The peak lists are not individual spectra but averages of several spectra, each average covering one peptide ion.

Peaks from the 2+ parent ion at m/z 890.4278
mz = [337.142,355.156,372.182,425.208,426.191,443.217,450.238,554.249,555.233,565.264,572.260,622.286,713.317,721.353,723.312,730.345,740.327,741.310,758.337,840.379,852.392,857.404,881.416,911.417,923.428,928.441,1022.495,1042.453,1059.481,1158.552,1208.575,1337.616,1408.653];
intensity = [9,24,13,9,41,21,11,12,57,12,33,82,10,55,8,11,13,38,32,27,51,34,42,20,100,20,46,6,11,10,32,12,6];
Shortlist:
  QATAAEWVAMVGDFQR	98%
Modified residues: none
Elemental formula: C78H118N22O24S
Calculated monoisotopic mass: 1778.8410 Da
Explained intensity: 96%
Backbone bonds with an ion: 10 of 15
Residues the ladder does not order: Q1-A4, F14-R16
Identified fragments:
ion	m/z
y3+	450.238
y4+	565.264
y5+	622.286
y6+	721.353
y7+	852.392
y8+	923.428
y9+	1022.495
y10+	1208.575
y11+	1337.616
y12+	1408.653
b4+	372.182
b5+	443.217
b6+	572.260
b7+	758.337
b8+	857.404
b9+	928.441
b10+	1059.481
b11+	1158.552
b4-NH3+	355.156
b5-H2O+	425.208
b5-NH3+	426.191
b6-H2O+	554.249
b6-NH3+	555.233
b7-NH3+	741.310
b8-NH3+	840.379
b9-NH3+	911.417
b10-NH3+	1042.453
a7+	730.345
parent-H2O++	881.416

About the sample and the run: The biological material was derived from Zea mays. Tandem mass spectra were obtained by CID.